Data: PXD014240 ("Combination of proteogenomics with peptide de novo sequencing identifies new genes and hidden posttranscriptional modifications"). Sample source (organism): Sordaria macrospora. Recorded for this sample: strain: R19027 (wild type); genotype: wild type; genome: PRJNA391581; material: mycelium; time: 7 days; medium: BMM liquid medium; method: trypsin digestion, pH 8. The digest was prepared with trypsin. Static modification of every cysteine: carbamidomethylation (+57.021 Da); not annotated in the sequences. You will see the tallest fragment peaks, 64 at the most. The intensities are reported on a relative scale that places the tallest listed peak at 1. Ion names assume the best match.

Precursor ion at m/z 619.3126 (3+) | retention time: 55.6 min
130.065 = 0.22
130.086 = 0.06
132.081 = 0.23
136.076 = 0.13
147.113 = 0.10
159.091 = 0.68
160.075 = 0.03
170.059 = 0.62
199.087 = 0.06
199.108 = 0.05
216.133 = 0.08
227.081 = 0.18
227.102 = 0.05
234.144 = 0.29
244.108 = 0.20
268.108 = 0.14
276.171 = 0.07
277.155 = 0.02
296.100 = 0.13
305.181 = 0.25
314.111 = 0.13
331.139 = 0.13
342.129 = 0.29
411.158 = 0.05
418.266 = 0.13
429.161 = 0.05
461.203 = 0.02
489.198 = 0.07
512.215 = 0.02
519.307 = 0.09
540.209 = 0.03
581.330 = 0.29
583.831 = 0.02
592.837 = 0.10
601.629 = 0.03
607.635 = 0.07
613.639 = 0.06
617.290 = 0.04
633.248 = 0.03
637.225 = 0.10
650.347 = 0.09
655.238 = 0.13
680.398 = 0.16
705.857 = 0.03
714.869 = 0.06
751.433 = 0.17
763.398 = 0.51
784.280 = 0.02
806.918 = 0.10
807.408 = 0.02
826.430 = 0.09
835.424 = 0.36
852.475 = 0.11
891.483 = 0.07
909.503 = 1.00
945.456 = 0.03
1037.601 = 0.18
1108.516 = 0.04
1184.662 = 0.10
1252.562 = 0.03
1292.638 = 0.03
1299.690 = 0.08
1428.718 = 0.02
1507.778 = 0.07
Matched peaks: [(147.11, "y1"), (234.14, "y2"), (305.18, "y3"), (418.27, "y4"), (581.33, "y5"), (680.40, "y6"), (751.43, "y7"), (852.48, "y8"), (909.50, "y9"), (1037.60, "y10"), (519.31, "y10^2"), (1184.66, "y11"), (592.84, "y11^2"), (1299.69, "y12"), (650.35, "y12^2"), (1428.72, "y13"), (714.87, "y13^2"), (763.40, "y14^2"), (806.92, "y15^2"), (835.42, "y16^2"), (244.11, "b2"), (331.14, "b3"), (130.09, "y1-17"), (216.13, "y2-18"), (891.48, "y9-18"), (583.83, "y11-18^2"), (705.86, "y13-18^2"), (1507.78, "y14-18"), (826.43, "y16-18^2"), (613.64, "p-17^3"), (199.11, "int PE-28"), (227.10, "int PE"), (276.17, "int FK"), (277.16, "int YL"), (342.13, "int PED"), (429.16, "int SPED"), (489.20, "int PEDF"), (617.29, "int PEDFK"), (136.08, "immonium Y"), (159.09, "immonium W")]
ID: WGSPEDFKGTAVYLASK
Confidence: firm
Elemental formula: C86H126N20O26
Theoretical neutral mass: 1854.9152 Da
Error: +0.4 ppm
Explained intensity: 73%
Bonds covered: 16 of 16
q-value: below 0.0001
Protein's organism: Sordaria macrospora
Observed mass: 1854.916 Da